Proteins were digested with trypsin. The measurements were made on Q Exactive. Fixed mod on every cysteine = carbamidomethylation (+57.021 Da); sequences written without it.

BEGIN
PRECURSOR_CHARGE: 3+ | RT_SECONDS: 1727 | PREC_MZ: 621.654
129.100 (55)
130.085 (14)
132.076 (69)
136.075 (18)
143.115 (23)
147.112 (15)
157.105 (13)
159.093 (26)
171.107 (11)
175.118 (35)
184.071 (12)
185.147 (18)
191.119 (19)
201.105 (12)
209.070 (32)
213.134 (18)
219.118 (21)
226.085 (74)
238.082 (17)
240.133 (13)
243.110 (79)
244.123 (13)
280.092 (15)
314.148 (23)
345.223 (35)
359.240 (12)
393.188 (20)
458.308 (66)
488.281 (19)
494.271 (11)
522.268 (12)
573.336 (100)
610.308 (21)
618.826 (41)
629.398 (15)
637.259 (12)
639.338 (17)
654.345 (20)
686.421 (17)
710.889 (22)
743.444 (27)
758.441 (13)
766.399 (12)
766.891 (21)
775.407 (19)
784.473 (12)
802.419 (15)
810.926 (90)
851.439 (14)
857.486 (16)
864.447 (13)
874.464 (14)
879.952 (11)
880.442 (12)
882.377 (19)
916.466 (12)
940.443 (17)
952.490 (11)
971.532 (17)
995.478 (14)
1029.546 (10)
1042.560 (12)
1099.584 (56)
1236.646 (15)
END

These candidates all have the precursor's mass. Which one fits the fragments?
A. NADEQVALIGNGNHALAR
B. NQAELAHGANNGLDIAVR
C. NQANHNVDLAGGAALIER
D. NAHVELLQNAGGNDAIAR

B
b and y ions matched in the spectrum: 2 for A, 18 for B, 6 for C and 2 for D.

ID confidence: 99%
Fragment matches:
175.118: y1
345.223: y3
458.308: y4
573.336: y5
686.421: y6
743.444: y7
857.486: y8
971.532: y9
1042.560: y10
1099.584: y11
1236.646: y12
618.826: y12^2
654.345: y13^2
710.889: y14^2
775.407: y15^2
810.926: y16^2
243.110: b2
314.148: b3
610.308: y12-NH3^2
766.399: y15-H2O^2
766.891: y15-NH3^2
802.419: y16-NH3^2
226.085: b2-NH3